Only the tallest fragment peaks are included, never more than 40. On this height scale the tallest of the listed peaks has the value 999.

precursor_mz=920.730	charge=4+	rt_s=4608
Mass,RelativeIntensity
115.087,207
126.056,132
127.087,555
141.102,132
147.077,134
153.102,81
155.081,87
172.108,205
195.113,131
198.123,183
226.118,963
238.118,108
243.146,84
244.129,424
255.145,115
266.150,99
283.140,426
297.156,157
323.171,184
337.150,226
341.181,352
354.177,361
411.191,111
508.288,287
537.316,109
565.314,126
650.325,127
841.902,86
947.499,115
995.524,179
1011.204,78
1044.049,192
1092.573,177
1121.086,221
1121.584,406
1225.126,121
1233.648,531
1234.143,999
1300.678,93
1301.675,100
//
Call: NPQQPQAPPAGKPQGPPPPPQGGRPPRPAQGQQPPQ (confidence 90%)
PTMs: none
Monoisotopic mass: 3678.8880 Da
Share of listed intensity explained: 66%
Backbone bonds with an ion: 9 of 35
Protein: Basic salivary proline-rich protein 4 (PRB4, P10163)
Location: 275-310
Protein's organism: Homo sapiens
Order taken from the database: N1-K12, P13-Q14, P18-R24, P25-Q33
Ions assigned:
y1	147.077
y2-18	226.118
y2	244.129
internal APP	266.150
internal PQG	283.140
internal PQA	297.156
y3-18	323.171
y3	341.181
internal PQQ	354.177
internal PQQPQA	650.325
y19^2	995.524
y20^2	1044.049
y21^2	1092.573
y22^2	1121.086
y22^2 iso1	1121.584
y24-17^2	1225.126
y24^2	1233.648
y24^2 iso1	1234.143
y12	1300.678
y12 iso1	1301.675

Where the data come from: The sample derives from Homo sapiens. Sample conditions: material: induced sputum supernatant. Peptides were fragmented with HCD.